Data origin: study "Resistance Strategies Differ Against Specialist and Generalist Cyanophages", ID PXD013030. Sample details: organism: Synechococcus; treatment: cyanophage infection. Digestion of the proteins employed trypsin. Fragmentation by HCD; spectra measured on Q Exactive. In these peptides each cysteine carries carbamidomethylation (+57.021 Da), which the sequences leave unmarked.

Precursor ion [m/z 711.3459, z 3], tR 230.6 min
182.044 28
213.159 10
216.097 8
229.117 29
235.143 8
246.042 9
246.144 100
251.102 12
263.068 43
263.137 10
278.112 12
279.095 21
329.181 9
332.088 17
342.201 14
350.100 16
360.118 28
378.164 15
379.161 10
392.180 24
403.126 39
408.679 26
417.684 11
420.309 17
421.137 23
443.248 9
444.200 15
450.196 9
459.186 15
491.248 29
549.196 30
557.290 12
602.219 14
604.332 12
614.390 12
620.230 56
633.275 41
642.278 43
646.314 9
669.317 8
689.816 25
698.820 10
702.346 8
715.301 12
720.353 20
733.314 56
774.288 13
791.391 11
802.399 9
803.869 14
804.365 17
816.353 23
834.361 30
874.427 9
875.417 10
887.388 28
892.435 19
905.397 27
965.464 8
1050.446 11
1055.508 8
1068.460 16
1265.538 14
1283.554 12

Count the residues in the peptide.
A total of 19 residues.

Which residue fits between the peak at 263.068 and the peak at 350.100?
The step is 87.032; serine (S) has residue mass 87.032 and matches it.

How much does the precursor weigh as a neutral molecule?
(m/z − 1.00728) × 3 = 2131.016 Da.

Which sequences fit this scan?
DM[+15.9949]SAQALTAYNTLLDYVIN
Probability: 0.99
Next best: n/a

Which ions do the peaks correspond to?
y2 246.14
b6 620.23
b7 733.31
b2 263.07
b4-H2O 403.13
b5 549.20
b8 834.36
y2-NH3 229.12
y4-NH3 491.25
b9-H2O 887.39
b9 905.40
int. LDY 392.18
b8-H2O 816.35
b4 421.14
int. DY 279.10
b3-H2O 332.09
b10 1068.46
b3 350.10
int. DYV 378.16
b12-H2O 1265.54
b6-H2O 602.22
int. LLD 342.20
int. DY-CO 251.10
b7-H2O 715.30
b12 1283.55
int. YN 278.11
b10-H2O 1050.45
int. YV 263.14
int. YNT 379.16
int. VI 213.16
int. TAYN 450.20
int. TLLD 443.25
int. NTL 329.18
int. NT 216.10
int. YV-CO 235.14
b7-CH4SO 669.32

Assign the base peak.
m/z 246.144 is labelled y2, which refers to the last 2 residues (IN), charge 1+.

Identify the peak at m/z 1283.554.
The peak at m/z 1283.554 comes from b12, that is, the first 12 residues (DMSAQALTAYNT), charge 1+.